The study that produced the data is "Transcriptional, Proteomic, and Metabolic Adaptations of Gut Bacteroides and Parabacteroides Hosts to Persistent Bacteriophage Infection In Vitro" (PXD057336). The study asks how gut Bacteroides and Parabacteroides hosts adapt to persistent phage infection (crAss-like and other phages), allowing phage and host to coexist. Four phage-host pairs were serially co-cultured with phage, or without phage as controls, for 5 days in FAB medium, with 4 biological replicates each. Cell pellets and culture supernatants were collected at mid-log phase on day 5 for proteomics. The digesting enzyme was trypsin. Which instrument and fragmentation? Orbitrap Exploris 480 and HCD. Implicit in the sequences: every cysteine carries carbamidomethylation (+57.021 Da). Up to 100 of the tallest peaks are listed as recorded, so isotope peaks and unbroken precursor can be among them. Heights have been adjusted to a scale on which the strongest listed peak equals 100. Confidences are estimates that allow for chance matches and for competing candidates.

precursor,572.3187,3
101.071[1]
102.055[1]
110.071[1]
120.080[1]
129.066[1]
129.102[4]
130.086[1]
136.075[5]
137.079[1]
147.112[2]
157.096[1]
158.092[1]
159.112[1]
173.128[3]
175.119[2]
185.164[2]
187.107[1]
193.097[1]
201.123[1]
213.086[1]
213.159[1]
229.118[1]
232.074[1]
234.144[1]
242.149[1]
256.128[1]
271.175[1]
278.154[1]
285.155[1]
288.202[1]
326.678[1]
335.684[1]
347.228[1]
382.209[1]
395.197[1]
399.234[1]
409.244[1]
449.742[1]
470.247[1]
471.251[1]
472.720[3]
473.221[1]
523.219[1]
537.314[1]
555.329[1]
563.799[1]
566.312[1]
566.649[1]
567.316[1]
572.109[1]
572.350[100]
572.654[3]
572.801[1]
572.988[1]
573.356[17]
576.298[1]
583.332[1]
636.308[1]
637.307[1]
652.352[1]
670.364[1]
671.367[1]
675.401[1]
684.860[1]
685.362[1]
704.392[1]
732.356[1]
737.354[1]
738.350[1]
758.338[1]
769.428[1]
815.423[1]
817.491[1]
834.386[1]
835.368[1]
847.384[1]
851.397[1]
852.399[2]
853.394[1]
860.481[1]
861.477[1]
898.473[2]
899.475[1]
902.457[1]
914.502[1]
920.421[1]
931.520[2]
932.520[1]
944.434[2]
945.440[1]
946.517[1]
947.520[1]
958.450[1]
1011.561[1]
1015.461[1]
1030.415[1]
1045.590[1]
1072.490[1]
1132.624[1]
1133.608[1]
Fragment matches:
* 147.112 = y1 +K
* 234.144 = y2 +S
* 347.228 = y3 +L
* 576.298 = y5 +ND
* 704.392 = y6 +K
* 409.244 = y7(2+) +I
* 946.517 = y8 +E
* 1045.590 = y9 +V
* 1132.624 = y10 +S
* 470.247 = b4
* 583.332 = b5 +I
* 670.364 = b6 +S
* 335.684 = b6(2+)
* 769.428 = b7 +V
* 898.473 = b8 +E
* 449.742 = b8(2+)
* 1011.561 = b9 +I
* 684.860 = b12(2+) +KND
* 129.102 = y1-H2O
* 130.086 = y1-NH3
* 652.352 = b6-H2O
* 326.678 = b6-H2O(2+)
* 566.312 = prec-H2O(3+)
* 101.071 = immonium Q
* 102.055 = immonium E
* 471.251 = b4 iso1
* 566.649 = prec-H2O(3+) iso1
* 671.367 = b6 iso1
* 685.362 = b12(2+) iso1
* 899.475 = b8 iso1
* 947.520 = y8 iso1
Best match: RANQISVEIKNDLSK
Conf.: 0.99
Modified residues: none | Elemental formula: C72H127N23O25 | Error: -1.8 ppm | Bond coverage: 10 of 14 | Neutral mass: 1713.934 Da | Residues the ladder does not order: R1-Q4, N11-D12